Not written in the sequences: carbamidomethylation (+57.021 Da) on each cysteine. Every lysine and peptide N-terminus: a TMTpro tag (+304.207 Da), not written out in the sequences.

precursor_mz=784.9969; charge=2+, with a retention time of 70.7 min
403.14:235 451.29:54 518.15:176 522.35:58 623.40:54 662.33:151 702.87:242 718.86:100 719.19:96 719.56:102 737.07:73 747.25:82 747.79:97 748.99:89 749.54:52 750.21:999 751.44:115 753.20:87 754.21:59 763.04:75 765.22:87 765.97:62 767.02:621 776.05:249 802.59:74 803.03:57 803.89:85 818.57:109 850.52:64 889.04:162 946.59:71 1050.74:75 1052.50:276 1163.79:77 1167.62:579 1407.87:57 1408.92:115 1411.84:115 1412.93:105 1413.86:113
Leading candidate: TISLVQTAK
Posterior probability: 90%
Not ruled out: -
Mods: only the fixed ones
Intensity explained: 14%
Cleavages seen: 7 of 8
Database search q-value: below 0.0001
From protein: Glycosyl hydrolase family 109 protein (KY5_0521, A0A291Q1E4)
Residues: 328-336
Measured neutral mass: 1567.979 Da
Order taken from the database: S3-L4
Assigned peaks:
403.14 235 ?
451.29 54 y1
518.15 176 ?
522.35 58 y2
623.40 54 y3
662.33 151 ?
702.87 242 ?
718.86 100 ?
719.19 96 ?
719.56 102 b4
737.07 73 ?
747.25 82 ?
747.79 97 ?
748.99 89 ?
749.54 52 ?
750.21 999 ?
751.44 115 ?
753.20 87 ?
754.21 59 ?
763.04 75 ?
765.22 87 ?
765.97 62 ?
767.02 621 ?
776.05 249 parent-H2O(2+)
802.59 74 ?
803.03 57 ?
803.89 85 ?
818.57 109 b5
850.52 64 y5
889.04 162 ?
946.59 71 ?
1050.74 75 y7
1052.50 276 ?
1163.79 77 y8
1167.62 579 ?
1407.87 57 ?
1408.92 115 ?
1411.84 115 ?
1412.93 105 ?
1413.86 113 ?

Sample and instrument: The biological source of the sample is Streptomyces formicae. Enzyme used for proteolysis: trypsin. Instrument = Orbitrap Eclipse; fragmentation = CID. Low-resolution MS/MS; allow 0.5 m/z on fragment masses.